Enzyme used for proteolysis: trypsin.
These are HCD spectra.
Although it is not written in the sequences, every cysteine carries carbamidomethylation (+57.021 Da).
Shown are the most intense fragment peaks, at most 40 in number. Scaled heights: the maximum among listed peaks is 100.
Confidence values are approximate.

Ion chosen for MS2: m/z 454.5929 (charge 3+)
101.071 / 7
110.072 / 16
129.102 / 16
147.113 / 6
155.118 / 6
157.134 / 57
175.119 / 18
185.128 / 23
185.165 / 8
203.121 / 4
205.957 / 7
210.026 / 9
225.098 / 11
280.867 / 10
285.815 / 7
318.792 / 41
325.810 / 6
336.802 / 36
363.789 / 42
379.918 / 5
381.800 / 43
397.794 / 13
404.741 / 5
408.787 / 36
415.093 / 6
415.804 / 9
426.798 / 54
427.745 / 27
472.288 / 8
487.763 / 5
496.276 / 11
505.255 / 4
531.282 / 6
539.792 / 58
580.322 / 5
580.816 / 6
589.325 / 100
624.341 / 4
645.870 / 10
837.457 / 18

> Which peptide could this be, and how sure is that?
{"ALVSHPREPLSR": "99%"}

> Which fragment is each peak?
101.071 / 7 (unassigned)
110.072 / 16 (H immonium)
129.102 / 16 (unassigned)
147.113 / 6 (unassigned)
155.118 / 6 (unassigned)
157.134 / 57 (a2)
175.119 / 18 (y1)
185.128 / 23 (b2)
185.165 / 8 (unassigned)
203.121 / 4 (unassigned)
205.957 / 7 (unassigned)
210.026 / 9 (unassigned)
225.098 / 11 (int. SH)
280.867 / 10 (unassigned)
285.815 / 7 (unassigned)
318.792 / 41 (unassigned)
325.810 / 6 (unassigned)
336.802 / 36 (unassigned)
363.789 / 42 (unassigned)
379.918 / 5 (unassigned)
381.800 / 43 (unassigned)
397.794 / 13 (unassigned)
404.741 / 5 (unassigned)
408.787 / 36 (unassigned)
415.093 / 6 (unassigned)
415.804 / 9 (unassigned)
426.798 / 54 (unassigned)
427.745 / 27 (y7^2)
472.288 / 8 (y4)
487.763 / 5 (y8-17^2)
496.276 / 11 (y8^2)
505.255 / 4 (unassigned)
531.282 / 6 (y9-17^2)
539.792 / 58 (y9^2)
580.322 / 5 (y10-18^2)
580.816 / 6 (y10-17^2)
589.325 / 100 (y10^2)
624.341 / 4 (unassigned)
645.870 / 10 (y11^2)
837.457 / 18 (y7-17)

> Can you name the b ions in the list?
b2.